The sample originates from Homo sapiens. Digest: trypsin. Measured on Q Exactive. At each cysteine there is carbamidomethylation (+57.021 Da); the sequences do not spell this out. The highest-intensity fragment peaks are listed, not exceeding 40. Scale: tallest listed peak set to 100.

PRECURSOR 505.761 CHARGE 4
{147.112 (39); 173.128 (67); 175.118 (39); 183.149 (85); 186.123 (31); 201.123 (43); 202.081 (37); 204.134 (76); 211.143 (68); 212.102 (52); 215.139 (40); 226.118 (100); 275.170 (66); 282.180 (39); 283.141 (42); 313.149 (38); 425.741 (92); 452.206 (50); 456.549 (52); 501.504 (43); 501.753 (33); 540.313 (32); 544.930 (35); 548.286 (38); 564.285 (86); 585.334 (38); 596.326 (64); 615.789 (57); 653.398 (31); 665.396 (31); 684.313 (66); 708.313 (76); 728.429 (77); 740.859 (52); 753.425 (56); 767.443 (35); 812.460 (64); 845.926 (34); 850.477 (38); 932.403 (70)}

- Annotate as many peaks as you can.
  147.112 is y1+; 173.128 is internal IS-CO; 183.149 is internal PI-CO; 186.123 is y2-H2O+; 201.123 is internal IS; 202.081 is b2+; 204.134 is y2+; 211.143 is internal PI; 275.170 is y3+; 313.149 is b3-NH3+; 456.549 is y12+++; 501.504 is parent-NH3++++; 501.753 is parent-NH3++++ isotope; 540.313 is b5+; 544.930 is b14+++; 548.286 is y5+; 564.285 is y15+++; 615.789 is y11++; 653.398 is b6+; 684.313 is y12++; 708.313 is y6+; 740.859 is y13++; 845.926 is y15++; 932.403 is y8+

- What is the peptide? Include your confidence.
  SNKPIIHNAISHCCLAGK (near certain)

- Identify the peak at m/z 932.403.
  The ion y8+ accounts for m/z 932.403: the last 8 residues (SHCCLAGK), charge 1+.

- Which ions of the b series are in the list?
  b2, b5, b6 and b14.